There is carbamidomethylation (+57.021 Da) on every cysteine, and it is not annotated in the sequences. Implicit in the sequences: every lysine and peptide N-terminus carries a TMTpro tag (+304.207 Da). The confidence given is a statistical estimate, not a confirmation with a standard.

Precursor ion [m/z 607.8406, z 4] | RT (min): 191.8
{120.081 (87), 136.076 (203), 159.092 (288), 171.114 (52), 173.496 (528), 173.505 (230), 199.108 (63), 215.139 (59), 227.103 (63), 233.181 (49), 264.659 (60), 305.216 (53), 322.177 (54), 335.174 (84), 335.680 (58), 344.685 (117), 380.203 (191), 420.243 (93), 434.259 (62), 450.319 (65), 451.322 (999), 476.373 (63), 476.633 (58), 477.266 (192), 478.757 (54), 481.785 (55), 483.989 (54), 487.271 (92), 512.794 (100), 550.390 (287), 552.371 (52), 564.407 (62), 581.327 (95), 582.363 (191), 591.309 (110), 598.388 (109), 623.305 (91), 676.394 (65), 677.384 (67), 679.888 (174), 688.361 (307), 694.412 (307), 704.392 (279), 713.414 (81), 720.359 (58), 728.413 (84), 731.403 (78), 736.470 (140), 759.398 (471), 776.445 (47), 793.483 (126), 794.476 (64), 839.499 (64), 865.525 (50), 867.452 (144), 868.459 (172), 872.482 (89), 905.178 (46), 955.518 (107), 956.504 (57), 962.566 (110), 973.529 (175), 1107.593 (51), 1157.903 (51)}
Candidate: DGPNALTPPPTTPEWVK
Estimated confidence: firm, 99%
Modified residues: only the fixed ones | Molecular formula: C99[13C]14H176N22[15N]4O32 | Bonds covered: 11 of 16 | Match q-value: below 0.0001 | Stretches of unproven order: P3-N4, P9-T12, P13-E14
Peak annotations:
451.322: y1
550.390: y2
736.470: y3
962.566: y5
481.785: y5++
679.888: y9++
728.413: y10++
420.243: b1
477.266: b2
688.361: b4
759.398: b5
872.482: b6
973.529: b7
955.518: b7-H2O
956.504: b7-NH3
731.403: a5
171.114: int(TP-CO)
199.108: int(TP)
215.139: int(LT)
227.103: int(PE)
623.305: int(PPTTPE)
159.092: imm W
305.216: whole tag
Probable co-eluting peptide: GDGGIYIGSIMK [z=3] - y2 582.363, b4 591.309, b5 704.392, y5 839.499, b6 867.452

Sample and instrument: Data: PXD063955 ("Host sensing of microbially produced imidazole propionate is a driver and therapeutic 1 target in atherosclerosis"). Species of origin: Mus musculus. Proteolytic enzyme: trypsin. How were the spectra acquired? On Orbitrap Fusion, using HCD.